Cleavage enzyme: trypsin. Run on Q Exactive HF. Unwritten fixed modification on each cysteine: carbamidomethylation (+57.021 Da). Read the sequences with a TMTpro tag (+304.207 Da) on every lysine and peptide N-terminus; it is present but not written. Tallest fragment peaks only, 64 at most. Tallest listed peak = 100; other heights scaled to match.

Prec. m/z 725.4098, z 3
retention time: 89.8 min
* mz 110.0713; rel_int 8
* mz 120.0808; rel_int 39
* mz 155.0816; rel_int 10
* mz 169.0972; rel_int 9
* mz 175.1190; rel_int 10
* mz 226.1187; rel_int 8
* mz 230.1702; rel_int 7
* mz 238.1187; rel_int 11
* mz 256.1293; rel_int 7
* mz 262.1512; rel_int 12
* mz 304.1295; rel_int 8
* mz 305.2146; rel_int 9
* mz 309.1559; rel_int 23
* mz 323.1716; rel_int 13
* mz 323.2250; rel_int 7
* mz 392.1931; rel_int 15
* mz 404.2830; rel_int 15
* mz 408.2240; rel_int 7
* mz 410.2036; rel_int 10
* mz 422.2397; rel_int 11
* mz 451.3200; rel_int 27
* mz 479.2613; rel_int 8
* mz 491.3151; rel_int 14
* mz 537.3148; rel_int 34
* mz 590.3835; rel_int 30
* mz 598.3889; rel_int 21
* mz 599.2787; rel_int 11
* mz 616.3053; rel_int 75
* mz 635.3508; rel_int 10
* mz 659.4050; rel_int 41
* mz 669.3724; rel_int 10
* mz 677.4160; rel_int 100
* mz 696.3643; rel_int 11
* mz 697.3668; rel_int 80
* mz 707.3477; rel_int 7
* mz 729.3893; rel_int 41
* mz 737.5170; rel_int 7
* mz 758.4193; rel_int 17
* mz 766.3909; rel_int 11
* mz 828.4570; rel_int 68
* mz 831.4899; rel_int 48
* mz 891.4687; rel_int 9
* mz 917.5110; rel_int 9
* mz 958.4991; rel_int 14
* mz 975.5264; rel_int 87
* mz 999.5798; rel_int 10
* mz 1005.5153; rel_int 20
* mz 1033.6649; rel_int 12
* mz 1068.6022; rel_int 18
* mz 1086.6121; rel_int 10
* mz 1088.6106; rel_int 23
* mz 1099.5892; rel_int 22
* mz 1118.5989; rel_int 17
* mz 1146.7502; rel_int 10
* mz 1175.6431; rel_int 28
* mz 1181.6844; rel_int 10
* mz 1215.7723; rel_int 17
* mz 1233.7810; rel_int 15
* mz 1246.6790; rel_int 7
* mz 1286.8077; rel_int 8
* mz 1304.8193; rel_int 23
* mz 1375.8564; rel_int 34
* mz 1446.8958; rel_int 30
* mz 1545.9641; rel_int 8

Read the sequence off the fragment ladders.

The neutral mass of the precursor (m/z 725.4098, 3+) is 2173.208 Da.

y series from the C-terminal end, starting value H2O + H+ (19.018):
y1 175.1190: +156.1012 = R
y2 262.1512: +87.0322 = S
y? 616.3053: +354.1541 = an unread stretch
y? 729.3893: +113.0840 = L/I
y? 828.4570: +99.0677 = V
y? 975.5264: +147.0694 = F
y? 1088.6106: +113.0842 = L/I
y? 1175.6431: +87.0325 = S
y? 1246.6790: +71.0359 = A
Whole peptide (MH+) minus the last y ion: 927.54 = an unread stretch

Reading the b ions from the N-terminus, with a proton (1.007) as the start:
b1 404.2830: +403.2757 = V with the terminal +304.21
b2 491.3151: +87.0321 = S
b3 590.3835: +99.0684 = V
b4 677.4160: +87.0325 = S
b6 831.4899: +154.0739 = a gap that may be G + P (this step gives no order)
b8 999.5798: +168.0899 = a gap that may be A + P (this step gives no order)
b9 1086.6121: +87.0323 = S

Joining the ladders at b 831.4899 and y 1246.6790: 97.05 = P

That gives VSVS<154.0739>PASLFVL<354.1541>SR; these steps do not settle the rest. L is written for L/I.

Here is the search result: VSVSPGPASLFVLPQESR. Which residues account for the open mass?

The gap of 154.0739 is PG, calculated 154.074.
The gap of 354.1541 is PQE, calculated 354.154.
Peptide mass: 2173.207 Da (calculated).

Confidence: 99%
Explained peaks:
m/z 120.0808: Imm-F
m/z 155.0816: internal PG
m/z 169.0972: internal PA
m/z 175.1190: y1+
m/z 226.1187: internal PQ
m/z 238.1187: internal PAS-H2O
m/z 256.1293: internal PAS
m/z 262.1512: y2+
m/z 305.2146: cleaved tag
m/z 323.1716: internal PGPA
m/z 404.2830: b1+
m/z 410.2036: internal PGPAS
m/z 479.2613: y8-H2O++
m/z 491.3151: b2+
m/z 590.3835: b3+
m/z 599.2787: y5-NH3+
m/z 616.3053: y5+
m/z 659.4050: b4-H2O+
m/z 677.4160: b4+
m/z 729.3893: y6+
m/z 828.4570: y7+
m/z 831.4899: b6+
m/z 958.4991: y8-NH3+
m/z 975.5264: y8+
m/z 999.5798: b8+
m/z 1068.6022: b9-H2O+
m/z 1086.6121: b9+
m/z 1088.6106: y9+
m/z 1175.6431: y10+
m/z 1181.6844: b10-H2O+
m/z 1246.6790: y11+
Looks chimeric with: NMFPPNLVEACFK, charge 3, m/z 725.72; its peaks: y1+ 451.3200, y2+ 598.3889, b3+ 697.3668, y3+ 758.4193, b5+ 891.4687, b6+ 1005.5153, b7+ 1118.5989